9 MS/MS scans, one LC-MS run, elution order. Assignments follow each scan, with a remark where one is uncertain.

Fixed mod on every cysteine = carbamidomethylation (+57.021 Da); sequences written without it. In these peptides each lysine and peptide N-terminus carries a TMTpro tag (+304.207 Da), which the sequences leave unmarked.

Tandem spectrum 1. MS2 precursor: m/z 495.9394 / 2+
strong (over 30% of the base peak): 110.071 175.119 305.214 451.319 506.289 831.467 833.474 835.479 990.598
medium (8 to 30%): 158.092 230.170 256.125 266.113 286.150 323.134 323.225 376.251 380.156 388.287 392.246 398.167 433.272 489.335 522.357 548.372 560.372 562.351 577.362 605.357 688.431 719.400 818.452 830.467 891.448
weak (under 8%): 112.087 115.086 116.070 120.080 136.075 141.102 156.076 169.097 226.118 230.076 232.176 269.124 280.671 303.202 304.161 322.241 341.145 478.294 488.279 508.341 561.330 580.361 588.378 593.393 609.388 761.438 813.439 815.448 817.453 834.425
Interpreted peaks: no ion series assigned
Putative peptide: unknown

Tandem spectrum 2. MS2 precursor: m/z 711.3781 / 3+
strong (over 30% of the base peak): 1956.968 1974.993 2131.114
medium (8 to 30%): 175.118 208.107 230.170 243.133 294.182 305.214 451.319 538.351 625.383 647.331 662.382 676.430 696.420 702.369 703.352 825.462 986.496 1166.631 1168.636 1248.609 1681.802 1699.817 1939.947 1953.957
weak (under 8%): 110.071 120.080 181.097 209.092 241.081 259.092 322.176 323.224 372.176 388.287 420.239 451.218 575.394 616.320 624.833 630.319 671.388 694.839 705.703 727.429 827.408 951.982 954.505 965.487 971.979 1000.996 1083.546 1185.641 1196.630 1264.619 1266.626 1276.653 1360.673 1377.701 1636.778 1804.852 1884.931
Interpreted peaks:
y1 451.319
b11 1681.802
whole tag 305.214
b9++ 703.352
b9-NH3++ 694.839
b8 1276.653
parent-NH3+++ 705.703
y11-H2O++ 827.408
y3 727.429
b8-NH3++ 630.319
immonium F 120.080
Putative peptide: RRGETENEEFEK
Probability: 90%

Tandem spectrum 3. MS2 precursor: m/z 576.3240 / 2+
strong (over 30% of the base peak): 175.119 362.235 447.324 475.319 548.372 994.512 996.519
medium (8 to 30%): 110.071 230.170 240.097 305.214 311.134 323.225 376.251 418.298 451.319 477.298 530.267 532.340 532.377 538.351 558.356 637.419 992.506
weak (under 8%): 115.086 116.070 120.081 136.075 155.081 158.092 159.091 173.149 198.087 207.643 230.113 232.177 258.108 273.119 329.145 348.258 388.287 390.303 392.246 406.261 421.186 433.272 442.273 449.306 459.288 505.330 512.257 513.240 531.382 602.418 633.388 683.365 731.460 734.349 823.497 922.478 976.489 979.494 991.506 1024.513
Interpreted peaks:
y1 175.119
whole tag 305.214
y5++ 311.134
b1 418.298
y3 421.186
b2 531.382
y1-NH3 158.092
b4 731.460
b3 602.418
a1 390.303
y6 734.349
y2-NH3 273.119
Putative peptide: LIAEMDR
Probability: 90%

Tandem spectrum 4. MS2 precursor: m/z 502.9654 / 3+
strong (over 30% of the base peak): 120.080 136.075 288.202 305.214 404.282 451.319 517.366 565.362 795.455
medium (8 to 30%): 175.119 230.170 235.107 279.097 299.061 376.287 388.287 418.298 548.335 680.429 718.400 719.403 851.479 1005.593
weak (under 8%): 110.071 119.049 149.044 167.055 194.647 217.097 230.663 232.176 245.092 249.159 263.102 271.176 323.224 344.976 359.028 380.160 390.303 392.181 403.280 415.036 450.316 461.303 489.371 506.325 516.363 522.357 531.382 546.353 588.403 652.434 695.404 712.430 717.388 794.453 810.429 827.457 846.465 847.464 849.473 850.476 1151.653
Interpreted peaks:
immonium F 120.080
b2 517.366
b1 404.282
b4 795.455
y1 451.319
immonium Y 136.075
y2 565.362
whole tag 305.214
a1 376.287
y2-NH3 548.335
internal DF-CO 235.107
b3 680.429
internal YD 279.097
y3 712.430
a2 489.371
a3 652.434
y4 827.457
internal DF 263.102
y3-NH3 695.404
internal LYD 392.181
y4-NH3 810.429
Putative peptide: VLYDFNK
Probability: 99%

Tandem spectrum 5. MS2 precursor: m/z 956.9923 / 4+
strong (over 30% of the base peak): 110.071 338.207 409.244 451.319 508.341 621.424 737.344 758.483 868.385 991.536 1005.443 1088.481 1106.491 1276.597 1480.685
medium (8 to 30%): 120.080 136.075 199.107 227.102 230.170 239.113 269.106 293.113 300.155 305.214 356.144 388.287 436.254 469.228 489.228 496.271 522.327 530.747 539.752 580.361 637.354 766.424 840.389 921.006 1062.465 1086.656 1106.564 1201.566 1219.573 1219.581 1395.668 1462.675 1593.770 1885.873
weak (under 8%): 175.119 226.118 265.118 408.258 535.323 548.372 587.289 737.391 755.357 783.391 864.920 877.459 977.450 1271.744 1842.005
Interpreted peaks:
b4 737.344
b5 868.385
b7 1106.491
b7-H2O 1088.481
y2 508.341
b6 1005.443
immonium H 110.071
b11 1480.685
b9 1276.597
y4 758.483
y3 621.424
y1 451.319
internal PEE 356.144
whole tag 305.214
immonium Y 136.075
b1 436.254
b12 1593.770
internal YE 293.113
b8-H2O 1201.566
internal PE 227.102
b8 1219.573
b14 1885.873
y7 1086.656
b11-H2O 1462.675
immonium F 120.080
y14++ 921.006
internal MH 269.106
a5 840.389
internal PE-CO 199.107
internal PEEL 469.228
internal HT 239.113
a6 977.450
y7-NH3++ 535.323
internal YE-CO 265.118
y9 1271.744
a1 408.258
Putative peptide: MGEDMHTIGFGIYEVPEELTGQTNIHLGK
Probability: 99%

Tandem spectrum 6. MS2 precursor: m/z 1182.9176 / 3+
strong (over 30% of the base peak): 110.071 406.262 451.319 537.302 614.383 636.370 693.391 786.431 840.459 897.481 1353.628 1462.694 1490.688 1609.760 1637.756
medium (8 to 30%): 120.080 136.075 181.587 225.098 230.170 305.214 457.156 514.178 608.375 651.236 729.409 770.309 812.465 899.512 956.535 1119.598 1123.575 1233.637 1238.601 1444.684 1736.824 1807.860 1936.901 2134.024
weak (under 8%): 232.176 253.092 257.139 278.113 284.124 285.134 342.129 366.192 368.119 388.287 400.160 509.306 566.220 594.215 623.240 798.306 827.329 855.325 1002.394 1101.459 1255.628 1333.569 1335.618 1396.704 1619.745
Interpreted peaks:
b11 1490.688
b10 1353.628
a11 1462.694
immonium H 110.071
b5 840.459
b3 636.370
b6 897.481
b4 693.391
y2 614.383
b12 1637.756
b2 537.302
y4 786.431
a12 1609.760
b1 406.262
y1 451.319
b13 1736.824
y6 956.535
b14 1807.860
b15 1936.901
a5 812.465
b9 1238.601
whole tag 305.214
internal PEDD 457.156
y7 1119.598
a3 608.375
immonium Y 136.075
y5 899.512
internal DH-CO 225.098
y3 729.409
immonium F 120.080
b8 1123.575
y8 1233.637
a2 509.306
internal PED 342.129
internal HF-CO 257.139
internal DHF 400.160
internal YN 278.113
y9 1396.704
internal DDH 368.119
internal DH 253.092
internal HF 285.134
b10-H2O 1335.618
b12-H2O 1619.745
internal PEDDH 594.215
internal GPE 284.124
Putative peptide: TMVGFGPEDDHFVAELTYNYGIGDYK
Probability: 99%

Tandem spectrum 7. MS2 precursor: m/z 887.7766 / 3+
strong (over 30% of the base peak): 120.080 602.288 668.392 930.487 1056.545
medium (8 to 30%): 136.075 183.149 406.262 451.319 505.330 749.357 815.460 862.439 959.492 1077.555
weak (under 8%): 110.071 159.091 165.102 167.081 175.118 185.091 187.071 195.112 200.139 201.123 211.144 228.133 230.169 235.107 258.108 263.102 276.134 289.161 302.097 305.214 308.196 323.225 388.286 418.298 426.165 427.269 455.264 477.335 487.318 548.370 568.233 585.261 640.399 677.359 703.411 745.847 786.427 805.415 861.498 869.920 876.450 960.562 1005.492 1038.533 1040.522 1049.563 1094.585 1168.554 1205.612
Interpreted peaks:
y9 1056.545
b5 930.487
immonium F 120.080
y5 602.288
b3 668.392
b2 505.330
y8 959.492
immonium Y 136.075
y6 749.357
b1 406.262
b4 815.460
b6 1077.555
internal PL-CO 183.149
y7 862.439
whole tag 305.214
internal FD 263.102
y5-NH3 585.261
y2 289.161
y1 175.118
internal FD-CO 235.107
b7 1205.612
internal PL 211.144
y9-H2O 1038.533
a3 640.399
internal FQ 276.134
a6 1049.563
internal PPLF 455.264
a2 477.335
internal PPL 308.196
internal YFD 426.165
internal PS 185.091
internal PP 195.112
internal GE 187.071
b2-H2O 487.318
internal GED 302.097
internal QV-CO 200.139
internal PS-H2O 167.081
internal QV 228.133
Putative peptide: TVYFDFQVGEDPPLFPSENR
Probability: 99%

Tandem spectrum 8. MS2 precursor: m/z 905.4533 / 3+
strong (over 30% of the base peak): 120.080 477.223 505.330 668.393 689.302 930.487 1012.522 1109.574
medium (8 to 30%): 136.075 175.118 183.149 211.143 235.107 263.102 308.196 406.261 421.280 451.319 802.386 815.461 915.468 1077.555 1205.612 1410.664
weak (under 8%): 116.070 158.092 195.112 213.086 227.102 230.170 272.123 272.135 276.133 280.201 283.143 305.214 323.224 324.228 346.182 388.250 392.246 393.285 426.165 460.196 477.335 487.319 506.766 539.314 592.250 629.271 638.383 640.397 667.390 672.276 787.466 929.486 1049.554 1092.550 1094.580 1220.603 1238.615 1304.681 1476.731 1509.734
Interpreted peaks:
b5 930.487
y10 1109.574
y6 689.302
y4 477.223
b3 668.393
immonium F 120.080
b2 505.330
y9 1012.522
y7 802.386
b1 406.261
b4 815.461
b6 1077.555
b7 1205.612
internal PPI 308.196
internal PI-CO 183.149
y13 1410.664
immonium Y 136.075
internal FD 263.102
internal PPIL 421.280
internal PI 211.143
internal FD-CO 235.107
y8 915.468
y1 175.118
y11 1238.615
internal FQ 276.133
a6 1049.554
a3 640.397
y10-NH3 1092.550
y6-NH3 672.276
a4 787.466
y11-H2O 1220.603
internal YFD 426.165
internal PD 213.086
whole tag 305.214
a2 477.335
y4-NH3 460.196
y3 346.182
internal EP 227.102
y9++ 506.766
y5 592.250
internal PIL 324.228
y14 1509.734
b10 1476.731
b2-H2O 487.319
b8 1304.681
internal PP 195.112
y1-NH3 158.092
internal VGD 272.123
y2-NH3 272.135
Putative peptide: TVYFDFQVGDEPPILPDMGNR
Probability: 99%

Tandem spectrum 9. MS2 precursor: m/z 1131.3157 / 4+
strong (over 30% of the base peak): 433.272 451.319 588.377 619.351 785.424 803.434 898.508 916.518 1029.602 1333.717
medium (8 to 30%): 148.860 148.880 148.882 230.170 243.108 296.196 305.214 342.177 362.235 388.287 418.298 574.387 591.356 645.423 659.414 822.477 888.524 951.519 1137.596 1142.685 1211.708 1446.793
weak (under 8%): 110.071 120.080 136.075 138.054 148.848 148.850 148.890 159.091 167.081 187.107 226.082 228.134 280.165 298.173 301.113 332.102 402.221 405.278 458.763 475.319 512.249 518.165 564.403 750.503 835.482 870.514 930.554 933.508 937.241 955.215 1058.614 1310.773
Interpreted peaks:
b3 619.351
b5-H2O 785.424
y8 1333.717
y1 451.319
b7 1029.602
b6 916.518
b6-H2O 898.508
b5 803.434
y2 588.377
b2 433.272
y4 822.477
y3 659.414
b8 1142.685
y6 1137.596
a3 591.356
whole tag 305.214
b9-H2O 1211.708
y5 951.519
a6 888.524
internal VQN 342.177
internal QN 243.108
b1 362.235
y9 1446.793
b10-H2O 1310.773
internal PSI-H2O 280.165
immonium W 159.091
internal PSI 298.173
immonium H 110.071
internal PVWE 512.249
internal CGN 332.102
a2 405.278
internal SV 187.107
internal VQ 228.134
immonium Y 136.075
y5-H2O 933.508
Putative peptide: GAWPSILLSVQNVIDCGNAGSCEGGNDLPVWEYAHK
Probability: 90%

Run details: Taxonomy: Mus musculus. Recorded for this sample: material: chondrocytes; extract: total protein (unenriched); fraction: 03. Digestion of the proteins employed trypsin. Mass spectrometer: Orbitrap Fusion Lumos.